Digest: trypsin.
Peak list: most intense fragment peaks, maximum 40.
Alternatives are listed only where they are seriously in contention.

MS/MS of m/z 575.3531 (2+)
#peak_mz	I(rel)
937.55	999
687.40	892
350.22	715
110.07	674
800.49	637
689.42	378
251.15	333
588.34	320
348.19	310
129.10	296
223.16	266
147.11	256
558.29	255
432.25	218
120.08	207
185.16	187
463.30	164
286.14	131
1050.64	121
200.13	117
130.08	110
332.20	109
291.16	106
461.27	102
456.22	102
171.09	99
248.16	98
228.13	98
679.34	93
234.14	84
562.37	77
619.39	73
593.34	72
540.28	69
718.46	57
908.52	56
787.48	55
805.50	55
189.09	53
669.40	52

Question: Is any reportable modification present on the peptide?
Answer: None.

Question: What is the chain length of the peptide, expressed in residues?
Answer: The peptide is 11 residues long.

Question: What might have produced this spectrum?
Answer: VLHIVGVSPTK [very strong]

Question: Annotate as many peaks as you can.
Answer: 110.07 Imm-H, 147.11 y1, 223.16 internal LH-CO, 248.16 y2, 251.15 internal LH, 286.14 internal SPT, 350.22 b3, 432.25 y4, 463.30 b4, 562.37 b5, 588.34 y6, 619.39 b6, 669.40 y7-H2O, 687.40 y7, 718.46 b7, 787.48 b8-H2O, 800.49 y8, 805.50 b8, 937.55 y9, 1050.64 y10